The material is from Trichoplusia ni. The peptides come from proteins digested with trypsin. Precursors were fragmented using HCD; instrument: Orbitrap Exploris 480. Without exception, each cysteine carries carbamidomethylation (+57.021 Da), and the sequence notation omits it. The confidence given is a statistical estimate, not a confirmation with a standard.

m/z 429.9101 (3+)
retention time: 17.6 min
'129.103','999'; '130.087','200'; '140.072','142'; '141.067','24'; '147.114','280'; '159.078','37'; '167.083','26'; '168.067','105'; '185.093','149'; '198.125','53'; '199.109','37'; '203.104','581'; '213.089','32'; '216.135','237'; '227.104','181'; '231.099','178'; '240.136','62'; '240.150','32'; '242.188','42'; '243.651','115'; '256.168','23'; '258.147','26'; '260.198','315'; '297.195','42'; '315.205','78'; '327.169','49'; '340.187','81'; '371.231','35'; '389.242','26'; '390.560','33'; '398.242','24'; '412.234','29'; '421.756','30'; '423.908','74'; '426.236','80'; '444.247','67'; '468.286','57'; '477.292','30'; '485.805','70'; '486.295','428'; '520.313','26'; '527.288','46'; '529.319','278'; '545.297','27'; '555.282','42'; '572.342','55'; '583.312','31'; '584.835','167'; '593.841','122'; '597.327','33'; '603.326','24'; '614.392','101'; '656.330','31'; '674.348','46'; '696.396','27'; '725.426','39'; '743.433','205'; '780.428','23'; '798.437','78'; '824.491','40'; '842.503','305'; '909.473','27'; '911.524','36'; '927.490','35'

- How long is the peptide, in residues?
  11 residues.

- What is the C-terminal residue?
  K, lysine.

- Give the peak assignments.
  147.114 is y(1)+ +K, 260.198 is y(2)+ +I, 389.242 is y(3)+ +E, 486.295 is y(4)+ +P, 243.651 is y(4)++, 614.392 is y(5)+ +K, 743.433 is y(6)+ +E, 842.503 is y(7)+ +V, 421.756 is y(7)++, 485.805 is y(8)++ +K, 529.319 is y(9)++ +S, 593.841 is y(10)++ +E, 231.099 is b(2)+ +TE, 545.297 is b(5)+ +SKV, 129.103 is y(1)-H2O+, 130.087 is y(1)-NH3+, 242.188 is y(2)-H2O+, 371.231 is y(3)-H2O+, 468.286 is y(4)-H2O+, 725.426 is y(6)-H2O+, 824.491 is y(7)-H2O+, 477.292 is y(8)-NH3++, 520.313 is y(9)-H2O++, 584.835 is y(10)-H2O++, 213.089 is b(2)-H2O+, 527.288 is b(5)-H2O+, 656.330 is b(6)-H2O+, 203.104 is a(2)+, 423.908 is p-H2O+++, 198.125 is SK-H2O internal, 199.109 is PE-CO internal, 216.135 is SK internal, 227.104 is PE internal, 240.136 is EK-H2O internal, 258.147 is EK internal, 297.195 is SKV-H2O internal, 315.205 is SKV internal, 340.187 is PEI internal, 444.247 is ESKV internal

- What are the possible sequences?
  TESKVEKPEIK
Estimated confidence: 99%

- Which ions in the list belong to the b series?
  b2 and b5.